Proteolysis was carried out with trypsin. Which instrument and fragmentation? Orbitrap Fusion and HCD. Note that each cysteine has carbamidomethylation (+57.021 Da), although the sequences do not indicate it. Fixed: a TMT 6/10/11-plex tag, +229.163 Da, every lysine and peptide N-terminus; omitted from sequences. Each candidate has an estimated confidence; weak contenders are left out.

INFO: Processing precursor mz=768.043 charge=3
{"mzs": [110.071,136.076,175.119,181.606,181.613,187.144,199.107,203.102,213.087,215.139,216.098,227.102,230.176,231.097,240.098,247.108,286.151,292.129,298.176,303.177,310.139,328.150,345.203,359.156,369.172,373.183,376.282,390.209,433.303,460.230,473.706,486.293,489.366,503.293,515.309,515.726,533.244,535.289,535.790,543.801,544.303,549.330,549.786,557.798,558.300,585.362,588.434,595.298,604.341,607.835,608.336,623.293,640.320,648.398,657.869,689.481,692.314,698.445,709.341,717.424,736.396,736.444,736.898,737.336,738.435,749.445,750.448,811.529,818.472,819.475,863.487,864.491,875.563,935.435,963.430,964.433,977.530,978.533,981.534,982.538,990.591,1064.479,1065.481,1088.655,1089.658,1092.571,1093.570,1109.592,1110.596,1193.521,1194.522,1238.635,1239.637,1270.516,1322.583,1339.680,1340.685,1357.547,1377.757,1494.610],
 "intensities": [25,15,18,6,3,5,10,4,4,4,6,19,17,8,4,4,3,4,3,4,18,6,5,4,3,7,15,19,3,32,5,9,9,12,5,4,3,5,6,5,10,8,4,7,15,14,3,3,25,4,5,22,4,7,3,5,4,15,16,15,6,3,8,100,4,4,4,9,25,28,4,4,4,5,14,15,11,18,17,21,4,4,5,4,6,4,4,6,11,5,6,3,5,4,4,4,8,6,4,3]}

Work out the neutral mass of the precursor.
2301.107 Da, calculated as (m/z − 1.00728) × 3.

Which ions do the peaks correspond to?
b4 (737.336) | y7 (818.472) | y5 (604.341) | b3 (623.293) | y3 (390.209) | int. PET-H2O (310.139) | y1 (175.119) | y8 (981.534) | b6 13C (964.433) | y6 (717.424) | immonium Y (136.076) | b6 (963.430) | y4 (503.293) | y3-NH3 (373.183) | b8 13C (1194.522) | y9 (1109.592) | int. PET (328.150) | a6 (935.435) | b8 (1193.521) | int. TEQ (359.156) | y11 (1339.680) | y9-NH3 13C (1093.570) | y2 (303.177) | b7 (1064.479) | y9-NH3 (1092.571) | y2-NH3 (286.151) | a3 (595.298) | y10 (1238.635)

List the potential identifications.
DDYNPETEQYTLTISQR
Confidence: very high, 99%

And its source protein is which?
Aminopeptidase N (pepN, P04825), residues 452 to 468.